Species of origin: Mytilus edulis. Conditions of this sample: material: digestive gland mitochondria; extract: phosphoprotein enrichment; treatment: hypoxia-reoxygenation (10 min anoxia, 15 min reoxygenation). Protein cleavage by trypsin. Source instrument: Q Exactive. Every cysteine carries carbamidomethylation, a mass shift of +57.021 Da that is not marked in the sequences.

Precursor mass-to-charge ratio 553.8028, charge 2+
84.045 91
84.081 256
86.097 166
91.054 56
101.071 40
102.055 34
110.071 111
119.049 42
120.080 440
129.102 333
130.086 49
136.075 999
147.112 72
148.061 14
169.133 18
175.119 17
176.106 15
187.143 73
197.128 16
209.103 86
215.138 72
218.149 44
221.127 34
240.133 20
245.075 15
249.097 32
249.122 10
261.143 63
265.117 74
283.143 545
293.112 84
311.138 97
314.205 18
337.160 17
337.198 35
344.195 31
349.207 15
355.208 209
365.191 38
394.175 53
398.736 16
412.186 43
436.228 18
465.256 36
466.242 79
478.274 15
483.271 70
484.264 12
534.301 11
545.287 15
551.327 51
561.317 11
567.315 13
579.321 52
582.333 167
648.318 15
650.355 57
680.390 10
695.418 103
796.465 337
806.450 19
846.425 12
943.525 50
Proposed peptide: YFTLVQHAK - 99%
PTMs: none | Precursor mass error: -0.9 ppm | Bond coverage: 8 of 8 | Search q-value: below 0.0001 | Species: Mytilus edulis | Precursor neutral mass: 1105.591 Da
Peak assignments:
147.112 → y1
218.149 → y2
355.208 → y3
483.271 → y4
582.333 → y5
695.418 → y6
796.465 → y7
398.736 → y7(2+)
943.525 → y8
311.138 → b2
412.186 → b3
129.102 → y1-H2O
130.086 → y1-NH3
337.198 → y3-H2O
465.256 → y4-H2O
466.242 → y4-NH3
394.175 → b3-H2O
436.228 → b7-H2O(2+)
283.143 → a2
545.287 → parent-NH3(2+)
187.143 → internal-TL-CO
197.128 → internal-TL-H2O
209.103 → internal-HA
215.138 → internal-TL
221.127 → internal-FT-CO
249.122 → internal-FT
314.205 → internal-TLV
337.160 → internal-QHA
365.191 → internal-VQH
478.274 → internal-LVQH
84.045 → immonium Q-NH3
84.081 → immonium K-NH3
86.097 → immonium L/I
101.071 → immonium Q
110.071 → immonium H
120.080 → immonium F
136.075 → immonium Y